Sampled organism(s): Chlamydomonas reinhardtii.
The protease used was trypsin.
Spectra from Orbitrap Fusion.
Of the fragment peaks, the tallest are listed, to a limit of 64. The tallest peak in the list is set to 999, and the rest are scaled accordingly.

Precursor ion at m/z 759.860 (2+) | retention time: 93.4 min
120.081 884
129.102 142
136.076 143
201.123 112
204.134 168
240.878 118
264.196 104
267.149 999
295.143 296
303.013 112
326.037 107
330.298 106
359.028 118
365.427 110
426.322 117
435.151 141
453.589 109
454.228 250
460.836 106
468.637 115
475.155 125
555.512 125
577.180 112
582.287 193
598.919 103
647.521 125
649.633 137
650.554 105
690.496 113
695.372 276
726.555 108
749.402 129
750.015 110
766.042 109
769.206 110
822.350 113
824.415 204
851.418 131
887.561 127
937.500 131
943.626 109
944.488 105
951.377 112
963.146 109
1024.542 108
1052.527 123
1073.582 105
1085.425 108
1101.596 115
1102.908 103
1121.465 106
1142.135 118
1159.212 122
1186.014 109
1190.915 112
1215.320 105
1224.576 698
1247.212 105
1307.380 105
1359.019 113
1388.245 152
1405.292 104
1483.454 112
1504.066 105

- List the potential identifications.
  FFGDDLELQSYGK [confident]

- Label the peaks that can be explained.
  120.08 → imm(F)
129.10 → y1-H2O
136.08 → imm(Y)
204.13 → y2
267.15 → a2
295.14 → b2
435.15 → internal FGDD
454.23 → y4
582.29 → y5
695.37 → y6
824.42 → y7
937.50 → y8
1052.53 → y9
1224.58 → y11

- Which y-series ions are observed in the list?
  y2, y4, y5, y6, y7, y8, y9 and y11.